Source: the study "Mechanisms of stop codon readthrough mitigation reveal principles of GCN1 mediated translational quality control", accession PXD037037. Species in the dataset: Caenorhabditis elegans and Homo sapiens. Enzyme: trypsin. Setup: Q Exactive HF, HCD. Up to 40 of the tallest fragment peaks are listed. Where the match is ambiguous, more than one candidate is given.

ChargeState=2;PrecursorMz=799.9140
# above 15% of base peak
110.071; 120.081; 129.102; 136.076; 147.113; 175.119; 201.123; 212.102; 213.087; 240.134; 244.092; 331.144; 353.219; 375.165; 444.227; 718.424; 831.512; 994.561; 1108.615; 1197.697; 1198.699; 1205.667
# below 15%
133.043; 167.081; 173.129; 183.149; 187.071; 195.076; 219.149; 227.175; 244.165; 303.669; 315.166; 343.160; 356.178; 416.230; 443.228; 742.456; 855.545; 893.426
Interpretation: ETYPNYLPLYVAR
Confidence: 99%
PTMs: none
Formula: C76H111N17O21
Intensity explained: 41%
Backbone bonds with an ion: 5 of 12
Organism: Homo sapiens
Neutral mass: 1597.813 Da
Residues the ladder does not order: E1-Y3, N5-Y6, P8-A12
Explained peaks:
- Imm-Y, 136.08
- y1, 175.12
- b2-H2O, 213.09
- internal YPN, 375.17
- y6, 718.42
- y7, 831.51
- y9, 1108.62
- y10, 1205.67